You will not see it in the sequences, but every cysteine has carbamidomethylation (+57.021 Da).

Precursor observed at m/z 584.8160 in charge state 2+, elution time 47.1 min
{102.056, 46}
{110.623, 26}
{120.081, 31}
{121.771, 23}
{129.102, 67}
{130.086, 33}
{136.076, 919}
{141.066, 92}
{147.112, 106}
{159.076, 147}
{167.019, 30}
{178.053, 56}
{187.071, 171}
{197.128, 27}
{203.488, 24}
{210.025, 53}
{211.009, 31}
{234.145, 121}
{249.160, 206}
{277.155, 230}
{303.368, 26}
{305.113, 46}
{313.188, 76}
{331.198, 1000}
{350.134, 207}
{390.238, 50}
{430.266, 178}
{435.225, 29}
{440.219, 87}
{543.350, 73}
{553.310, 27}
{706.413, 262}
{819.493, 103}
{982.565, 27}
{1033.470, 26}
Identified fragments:
- y3, 331.198
- imm. Y, 136.076
- y6, 706.413
- YL internal, 277.155
- b3, 350.134
- YL-CO internal, 249.160
- y4, 430.266
- b2, 187.071
- a2, 159.076
- y2, 234.145
- y1, 147.112
- y7, 819.493
- YLY internal, 440.219
- y3-H2O, 313.188
- y5, 543.350
- y1-H2O, 129.102
- LYL internal, 390.238
- imm. E, 102.056
- y1-NH3, 130.086
- y8, 982.565
- VP internal, 197.128
Match: GEYLYLVPSK, probability 99%
PTMs: none | Chemical formula: C56H85N11O16 | Precursor error: -0.1 ppm | Backbone bonds with an ion: 8 of 9 | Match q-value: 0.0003 | Stretches of unproven order: G1-E2

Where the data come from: Digestion protease: trypsin. Tandem mass spectra were obtained on Q Exactive by means of HCD fragmentation.